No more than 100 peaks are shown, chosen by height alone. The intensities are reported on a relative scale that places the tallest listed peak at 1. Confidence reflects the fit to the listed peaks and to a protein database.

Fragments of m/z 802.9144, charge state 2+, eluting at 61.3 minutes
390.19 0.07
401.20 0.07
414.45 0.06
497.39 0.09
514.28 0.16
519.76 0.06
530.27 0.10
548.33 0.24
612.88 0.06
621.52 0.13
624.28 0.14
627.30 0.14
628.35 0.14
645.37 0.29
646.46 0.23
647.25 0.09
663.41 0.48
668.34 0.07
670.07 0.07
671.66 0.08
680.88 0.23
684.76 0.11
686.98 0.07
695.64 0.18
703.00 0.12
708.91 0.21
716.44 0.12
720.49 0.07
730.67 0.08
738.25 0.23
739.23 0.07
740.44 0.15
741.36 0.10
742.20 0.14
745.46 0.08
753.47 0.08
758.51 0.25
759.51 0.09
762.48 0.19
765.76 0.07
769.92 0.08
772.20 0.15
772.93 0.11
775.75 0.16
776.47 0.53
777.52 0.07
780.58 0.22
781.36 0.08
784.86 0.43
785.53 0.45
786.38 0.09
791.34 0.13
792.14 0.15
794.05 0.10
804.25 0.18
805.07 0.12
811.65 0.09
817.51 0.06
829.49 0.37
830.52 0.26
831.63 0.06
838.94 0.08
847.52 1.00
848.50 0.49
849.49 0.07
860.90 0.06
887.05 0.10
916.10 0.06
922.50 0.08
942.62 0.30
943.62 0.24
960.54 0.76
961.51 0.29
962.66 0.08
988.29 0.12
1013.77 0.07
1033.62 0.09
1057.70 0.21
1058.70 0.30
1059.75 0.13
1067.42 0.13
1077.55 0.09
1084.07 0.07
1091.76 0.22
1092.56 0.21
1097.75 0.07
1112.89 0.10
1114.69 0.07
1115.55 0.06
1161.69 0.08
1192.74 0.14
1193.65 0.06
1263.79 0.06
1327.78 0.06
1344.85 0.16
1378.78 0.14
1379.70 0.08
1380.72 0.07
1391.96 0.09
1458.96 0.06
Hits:
* LIDATMIAIDGTENK	very strong
Mods: none; Theoretical neutral mass: 1603.8127 Da; Error: +0.9 ppm; Bond coverage: 12 of 14; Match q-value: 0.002; From protein: Enolase (eno, A0A7W7ZDN5); Measured neutral mass: 1603.814 Da
Annotation:
  390.19 y3+
  548.33 y5+
  663.41 y6+
  776.47 y7+
  847.52 y8+
  960.54 y9+
  1091.76 y10+
  1192.74 y11+
  1263.79 y12+
  1378.78 y13+
  514.28 b5+
  645.37 b6+
  758.51 b7+
  829.49 b8+
  942.62 b9+
  1057.70 b10+
  1114.69 b11+
  1344.85 b13+
  627.30 b6-H2O+
  740.44 b7-H2O+
  1327.78 b13-NH3+
  794.05 p-H2O++
  759.51 b7+ isotope
  777.52 y7+ isotope
  848.50 y8+ isotope
  961.51 y9+ isotope
  1115.55 b11+ isotope
  1193.65 y11+ isotope
  1379.70 y13+ isotope

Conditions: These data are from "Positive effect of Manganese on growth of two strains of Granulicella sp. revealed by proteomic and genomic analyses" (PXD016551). The sample material stems from Granulicella sp. Sample conditions: strain: 5B5; genome: CP046444; material: cells (cytosolic protein extract); time: day 4 of growth; medium: PSYL5 medium. The protease used was trypsin. The spectra come from LTQ Orbitrap Velos, and fragmentation was by CID. Fragment m/z values are accurate only to about 0.5.